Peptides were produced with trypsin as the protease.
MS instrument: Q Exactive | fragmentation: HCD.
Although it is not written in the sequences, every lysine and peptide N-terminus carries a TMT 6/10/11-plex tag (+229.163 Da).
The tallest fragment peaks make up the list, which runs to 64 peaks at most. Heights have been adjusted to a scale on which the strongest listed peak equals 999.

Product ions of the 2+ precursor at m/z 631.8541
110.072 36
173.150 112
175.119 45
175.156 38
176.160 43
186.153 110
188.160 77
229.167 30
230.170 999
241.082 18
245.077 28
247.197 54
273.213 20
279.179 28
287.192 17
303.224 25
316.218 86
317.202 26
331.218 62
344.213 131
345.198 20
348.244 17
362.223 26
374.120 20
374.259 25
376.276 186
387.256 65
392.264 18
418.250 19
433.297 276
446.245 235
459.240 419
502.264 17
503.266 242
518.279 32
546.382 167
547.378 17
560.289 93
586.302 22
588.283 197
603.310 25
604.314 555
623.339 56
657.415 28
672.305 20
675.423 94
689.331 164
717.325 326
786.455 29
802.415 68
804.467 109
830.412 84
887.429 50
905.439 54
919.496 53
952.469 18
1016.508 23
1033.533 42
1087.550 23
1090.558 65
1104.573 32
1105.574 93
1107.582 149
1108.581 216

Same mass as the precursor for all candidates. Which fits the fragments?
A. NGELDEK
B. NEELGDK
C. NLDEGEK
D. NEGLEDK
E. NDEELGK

The peptide is NDEELGK (E). Per candidate, the matched b and y ions number 4 for A, 4 for B, 4 for C, 4 for D and 12 for E.

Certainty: 0.99
Labelled peaks:
* 230.170 = tag ion
* 316.218 = a1+
* 344.213 = b1+
* 374.120 = int(DEE)
* 376.276 = y1+
* 433.297 = y2+
* 459.240 = b2+
* 546.382 = y3+
* 560.289 = a3+
* 588.283 = b3+
* 623.339 = precursor-NH3++
* 657.415 = y4-H2O+
* 675.423 = y4+
* 689.331 = a4+
* 717.325 = b4+
* 786.455 = y5-H2O+
* 802.415 = a5+
* 804.467 = y5+
* 830.412 = b5+
* 887.429 = b6+
* 919.496 = y6+